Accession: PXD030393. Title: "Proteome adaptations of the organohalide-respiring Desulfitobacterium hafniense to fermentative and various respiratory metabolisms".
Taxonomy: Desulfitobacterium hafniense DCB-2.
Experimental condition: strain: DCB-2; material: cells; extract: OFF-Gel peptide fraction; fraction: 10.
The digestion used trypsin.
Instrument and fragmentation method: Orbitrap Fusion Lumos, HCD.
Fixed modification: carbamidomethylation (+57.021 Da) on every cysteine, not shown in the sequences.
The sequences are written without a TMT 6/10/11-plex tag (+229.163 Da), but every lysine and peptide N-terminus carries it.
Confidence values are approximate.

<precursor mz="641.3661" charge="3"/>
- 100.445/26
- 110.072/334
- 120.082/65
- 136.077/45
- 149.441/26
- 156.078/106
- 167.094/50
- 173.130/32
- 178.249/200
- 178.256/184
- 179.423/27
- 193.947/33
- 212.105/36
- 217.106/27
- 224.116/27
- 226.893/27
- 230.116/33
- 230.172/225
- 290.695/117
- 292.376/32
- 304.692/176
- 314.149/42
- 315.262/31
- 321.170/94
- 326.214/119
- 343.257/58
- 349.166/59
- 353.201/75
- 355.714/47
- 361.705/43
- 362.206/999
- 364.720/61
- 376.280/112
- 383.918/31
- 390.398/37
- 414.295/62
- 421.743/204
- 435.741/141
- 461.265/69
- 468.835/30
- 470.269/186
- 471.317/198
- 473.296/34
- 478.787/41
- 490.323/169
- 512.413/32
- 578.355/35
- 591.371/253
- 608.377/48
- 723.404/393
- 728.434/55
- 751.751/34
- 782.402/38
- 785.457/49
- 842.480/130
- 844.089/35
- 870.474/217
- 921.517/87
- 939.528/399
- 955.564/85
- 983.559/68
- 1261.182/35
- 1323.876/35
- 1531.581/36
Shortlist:
1. IAGHDFIPGGHTNK	99%
Molecular formula: C81[13C]8H138N22[15N]2O23
Error: +9.8 ppm
Matched intensity: 75%
Bond coverage: 13 of 13
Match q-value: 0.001
Observed mass: 1921.076 Da
Residues the ladder does not order: none
Ions assigned:
376.280	y1 +K
490.323	y2 +N
591.371	y3 +T
728.434	y4 +H
364.720	y4^2
785.457	y5 +G
842.480	y6 +G
421.743	y6^2
939.528	y7 +P
470.269	y7^2
343.257	b1 +I
414.295	b2 +A
471.317	b3 +G
608.377	b4 +H
304.692	b4^2
723.404	b5 +D
362.206	b5^2
870.474	b6 +F
435.741	b6^2
983.559	b7 +I
473.296	y2-17
355.714	y4-18^2
921.517	y7-18
461.265	y7-18^2
353.201	b5-18^2
315.262	a1
955.564	a7
212.105	internal PGG
349.166	internal PGGH
110.072	Imm-H
120.082	Imm-F
230.172	tag ion